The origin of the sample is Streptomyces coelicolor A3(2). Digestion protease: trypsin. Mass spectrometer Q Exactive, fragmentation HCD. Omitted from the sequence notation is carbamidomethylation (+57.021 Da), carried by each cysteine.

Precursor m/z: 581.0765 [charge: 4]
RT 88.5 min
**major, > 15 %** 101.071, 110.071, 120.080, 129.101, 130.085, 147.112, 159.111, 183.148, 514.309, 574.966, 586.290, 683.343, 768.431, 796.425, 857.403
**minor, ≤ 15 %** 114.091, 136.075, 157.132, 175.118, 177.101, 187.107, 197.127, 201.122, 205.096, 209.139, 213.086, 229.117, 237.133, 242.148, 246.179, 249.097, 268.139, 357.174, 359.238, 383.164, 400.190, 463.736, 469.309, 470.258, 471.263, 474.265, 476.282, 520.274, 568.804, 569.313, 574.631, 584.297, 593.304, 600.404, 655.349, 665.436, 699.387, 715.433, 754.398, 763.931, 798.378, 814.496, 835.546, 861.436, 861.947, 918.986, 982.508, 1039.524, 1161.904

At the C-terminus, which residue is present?
Lysine (K).

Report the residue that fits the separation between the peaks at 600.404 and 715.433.
The gap equals 115.029 and corresponds to aspartate (D), which has a residue mass of 115.027.

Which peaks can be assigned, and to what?
y1 +K = 147.112, y2 +V = 246.179, y5 +LQL = 600.404, y6 +D = 715.433, y7 +V = 814.496, y8²⁺ +H = 476.282, y12²⁺ = 699.387, b2 +SV = 187.107, b4 +QR = 471.263, b5 +D = 586.290, b6 +P = 683.343, b7 +I = 796.425, b13²⁺ = 754.398, b15³⁺ +VD = 574.631, y1-H2O = 129.101, y1-NH3 = 130.085, y4-H2O = 469.309, a2 = 159.111, a6 = 655.349, a7 = 768.431, internal GF-CO = 177.101, internal DL-CO = 201.122, internal GF = 205.096, internal HV-CO = 209.139, internal DP = 213.086, internal DL = 229.117, internal HV = 237.133, internal LQ = 242.148, internal DLQ = 357.174, internal QRD = 400.190, internal DLQL = 470.258, Q immonium = 101.071, H immonium = 110.071, F immonium = 120.080, b15³⁺ 13C = 574.966

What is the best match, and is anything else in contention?
1. SVQRDPIKGFLEHVDLQLVK (confidence 0.99)

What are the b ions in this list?
b2, b4, b5, b6, b7, b13 and b15.

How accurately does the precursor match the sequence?
The m/z should be 581.0799 in theory, so the error is -5.8 ppm.

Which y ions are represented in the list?
y1, y2, y5, y6, y7, y8 and y12.